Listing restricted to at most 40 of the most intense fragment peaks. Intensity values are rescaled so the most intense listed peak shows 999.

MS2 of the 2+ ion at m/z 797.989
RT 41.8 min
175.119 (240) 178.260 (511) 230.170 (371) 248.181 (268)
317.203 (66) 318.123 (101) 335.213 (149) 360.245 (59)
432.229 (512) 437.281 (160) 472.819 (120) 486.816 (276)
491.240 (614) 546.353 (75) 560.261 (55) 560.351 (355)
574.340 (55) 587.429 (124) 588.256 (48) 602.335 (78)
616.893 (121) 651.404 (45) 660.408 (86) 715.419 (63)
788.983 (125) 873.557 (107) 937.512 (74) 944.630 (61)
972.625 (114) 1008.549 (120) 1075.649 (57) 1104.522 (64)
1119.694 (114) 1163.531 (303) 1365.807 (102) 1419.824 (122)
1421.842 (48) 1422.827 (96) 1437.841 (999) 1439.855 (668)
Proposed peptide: (+229.16)-K(+229.16)ASQVFISTR
Match probability: 99%
Competing matches: none found
Mods: a TMT 6/10/11-plex tag on the N-terminus and a TMT 6/10/11-plex tag on K1
Chemical formula: C66[13C]8H125N17[15N]2O19
Explained intensity: 30%
Source protein: Flavin-containing monooxygenase (Fmo2, A0A9J7H1M8)
Order not fixed by the main ion series: S3-Q4
Peak annotations: [(175.12, "y1"), (230.17, "intact tag"), (486.82, "b5 2+"), (560.35, "b6 2+"), (587.43, "b1"), (616.89, "b7 2+"), (651.40, "b8-H2O 2+"), (660.41, "b8 2+"), (788.98, "prec-H2O 2+"), (873.56, "b4"), (937.51, "y8"), (944.63, "a5"), (972.63, "b5"), (1008.55, "y9"), (1119.69, "b6")]

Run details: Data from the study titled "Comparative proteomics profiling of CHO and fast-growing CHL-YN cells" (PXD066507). Sample origin: Cricetulus griseus. Experimental condition: tmt channels: CHO-K1-IgG cells, CHL-YN-IgG cells, lung tissue (triplicates); fraction: 24. Digested with trypsin. For these measurements the instrument was Orbitrap Fusion Lumos and fragmentation was done by HCD.